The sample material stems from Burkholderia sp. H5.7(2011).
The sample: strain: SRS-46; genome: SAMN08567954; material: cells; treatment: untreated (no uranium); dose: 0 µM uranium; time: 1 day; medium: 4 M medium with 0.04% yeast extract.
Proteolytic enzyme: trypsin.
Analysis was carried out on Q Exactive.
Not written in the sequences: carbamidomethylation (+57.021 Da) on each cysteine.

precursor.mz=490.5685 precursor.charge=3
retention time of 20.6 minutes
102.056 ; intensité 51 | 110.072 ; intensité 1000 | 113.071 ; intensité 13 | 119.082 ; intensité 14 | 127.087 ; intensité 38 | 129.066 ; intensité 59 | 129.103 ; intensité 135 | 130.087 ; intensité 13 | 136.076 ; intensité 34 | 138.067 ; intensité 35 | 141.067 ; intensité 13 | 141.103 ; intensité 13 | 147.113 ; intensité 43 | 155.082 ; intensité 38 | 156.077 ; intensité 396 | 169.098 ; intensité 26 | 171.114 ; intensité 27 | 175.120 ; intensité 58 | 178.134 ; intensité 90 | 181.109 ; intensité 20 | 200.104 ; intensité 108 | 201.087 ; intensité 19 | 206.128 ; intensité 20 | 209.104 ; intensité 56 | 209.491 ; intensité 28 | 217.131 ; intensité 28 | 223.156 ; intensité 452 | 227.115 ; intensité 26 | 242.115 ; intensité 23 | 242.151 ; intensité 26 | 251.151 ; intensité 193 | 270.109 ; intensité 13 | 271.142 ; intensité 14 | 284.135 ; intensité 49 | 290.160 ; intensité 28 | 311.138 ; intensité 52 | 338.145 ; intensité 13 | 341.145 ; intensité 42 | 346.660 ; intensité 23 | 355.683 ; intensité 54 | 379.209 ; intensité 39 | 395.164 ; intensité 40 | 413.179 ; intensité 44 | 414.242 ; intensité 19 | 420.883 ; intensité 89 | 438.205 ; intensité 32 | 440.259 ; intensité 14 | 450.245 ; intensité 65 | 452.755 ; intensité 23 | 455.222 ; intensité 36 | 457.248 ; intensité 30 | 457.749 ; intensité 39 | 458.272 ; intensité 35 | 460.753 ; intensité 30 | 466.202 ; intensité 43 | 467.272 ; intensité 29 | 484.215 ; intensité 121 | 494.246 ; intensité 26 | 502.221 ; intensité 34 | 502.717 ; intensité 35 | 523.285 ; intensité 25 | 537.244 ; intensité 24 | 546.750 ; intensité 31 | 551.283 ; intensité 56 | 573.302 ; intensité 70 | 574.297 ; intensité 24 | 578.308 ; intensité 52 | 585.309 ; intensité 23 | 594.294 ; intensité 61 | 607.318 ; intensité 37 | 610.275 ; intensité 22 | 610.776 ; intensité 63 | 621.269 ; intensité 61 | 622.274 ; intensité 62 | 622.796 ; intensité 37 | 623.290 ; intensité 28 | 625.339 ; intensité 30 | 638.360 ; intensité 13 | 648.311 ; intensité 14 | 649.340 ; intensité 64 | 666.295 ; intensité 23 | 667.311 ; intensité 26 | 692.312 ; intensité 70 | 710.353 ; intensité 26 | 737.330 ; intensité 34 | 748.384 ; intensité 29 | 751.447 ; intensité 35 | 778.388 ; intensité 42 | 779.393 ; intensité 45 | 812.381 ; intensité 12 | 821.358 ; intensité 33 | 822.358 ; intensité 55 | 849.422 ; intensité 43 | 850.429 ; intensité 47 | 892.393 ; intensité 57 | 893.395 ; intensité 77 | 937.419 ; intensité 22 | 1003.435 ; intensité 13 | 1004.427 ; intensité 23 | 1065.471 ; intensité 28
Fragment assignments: 156.08 -> y1 +H; 227.12 -> y2 +A; 284.14 -> y3 +G; 413.18 -> y4 +E; 484.22 -> y5 +A; 621.27 -> y6 +H; 311.14 -> y6^2+; 692.31 -> y7 +A; 346.66 -> y7^2+; 821.36 -> y8 +E; 892.39 -> y9 +A; 610.28 -> y13^2+; 251.15 -> b2 +HI; 379.21 -> b4 +GA; 450.25 -> b5 +A; 578.31 -> b6 +Q; 649.34 -> b7 +A; 778.39 -> b8 +E; 849.42 -> b9 +A; 138.07 -> y1-H2O; 209.10 -> y2-H2O; 395.16 -> y4-H2O; 466.20 -> y5-H2O; 1003.44 -> y10-NH3; 502.22 -> y10-NH3^2+; 537.24 -> y11-H2O^2+; 290.16 -> b3-H2O; 223.16 -> a2; 129.07 -> GA internal; 171.11 -> IG internal; 200.10 -> AQ internal; 201.09 -> AE internal; 242.15 -> IGA internal; 271.14 -> AAQ internal; 338.15 -> EAH internal; 102.06 -> E immonium; 110.07 -> H immonium; 502.72 -> y10-NH3^2+ 13C
Best candidate: HIGAAQAEAHAEGAH
ID confidence: 0.99
Could also be: none in contention
Modified residues: none | Chemical formula: C61H92N22O21 | Backbone bonds with an ion: 12 of 14 | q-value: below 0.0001 | Protein match: Phosphonopyruvate decarboxylase (WJ35_23455, A0A119UXP1) | Location: 379-393 | Precursor neutral mass: 1468.684 Da | Order not shown by the fragments: H1-I2, G3-A4